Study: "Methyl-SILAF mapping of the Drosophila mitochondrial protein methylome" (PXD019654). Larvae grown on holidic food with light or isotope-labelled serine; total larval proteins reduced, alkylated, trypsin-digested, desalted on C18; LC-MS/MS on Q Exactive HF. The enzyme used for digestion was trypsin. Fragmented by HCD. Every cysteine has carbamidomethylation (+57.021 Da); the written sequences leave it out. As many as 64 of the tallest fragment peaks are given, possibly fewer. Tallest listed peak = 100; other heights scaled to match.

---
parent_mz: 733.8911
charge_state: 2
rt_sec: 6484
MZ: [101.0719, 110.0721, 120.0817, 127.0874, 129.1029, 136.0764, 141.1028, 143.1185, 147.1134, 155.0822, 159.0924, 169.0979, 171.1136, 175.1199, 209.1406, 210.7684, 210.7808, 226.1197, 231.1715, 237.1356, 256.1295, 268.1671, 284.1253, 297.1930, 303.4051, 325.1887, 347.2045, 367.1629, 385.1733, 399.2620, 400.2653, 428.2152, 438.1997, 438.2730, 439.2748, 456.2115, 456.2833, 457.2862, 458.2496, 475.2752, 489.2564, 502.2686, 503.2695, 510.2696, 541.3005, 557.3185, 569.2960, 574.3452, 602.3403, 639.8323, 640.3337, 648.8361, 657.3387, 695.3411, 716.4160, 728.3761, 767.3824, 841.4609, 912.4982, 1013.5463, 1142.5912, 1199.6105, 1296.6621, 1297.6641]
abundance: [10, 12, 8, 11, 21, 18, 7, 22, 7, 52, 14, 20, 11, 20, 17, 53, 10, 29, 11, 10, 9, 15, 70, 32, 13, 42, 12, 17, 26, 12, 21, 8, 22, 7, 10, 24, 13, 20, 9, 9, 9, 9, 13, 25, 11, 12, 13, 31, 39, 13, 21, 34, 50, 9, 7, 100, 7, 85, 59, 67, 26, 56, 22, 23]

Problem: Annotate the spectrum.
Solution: 175.12 [y1], 347.20 [y3], 510.27 [y4], 657.34 [y5], 728.38 [y6], 841.46 [y7], 912.50 [y8], 1013.55 [y9], 1142.59 [y10], 1199.61 [y11], 1296.66 [y12], 648.84 [y12²⁺], 171.11 [b2], 268.17 [b3], 325.19 [b4], 639.83 [y12-H2O²⁺], 143.12 [a2], 297.19 [a4], 127.09 [internal PG-CO], 141.10 [internal AP-CO], 155.08 [internal PG], 169.10 [internal AP], 226.12 [internal APG], 284.13 [internal PGE], 385.17 [internal PGET], 456.21 [internal PGETA], 569.30 [internal PGETAL], 120.08 [F immonium], 136.08 [Y immonium], 1297.66 [y12 isotope]

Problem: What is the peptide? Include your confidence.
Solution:
  VAPGETALAFYTAR | confident, 99%

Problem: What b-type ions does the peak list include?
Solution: b2, b3 and b4.

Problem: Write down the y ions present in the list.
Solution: y1, y3, y4, y5, y6, y7, y8, y9, y10, y11 and y12.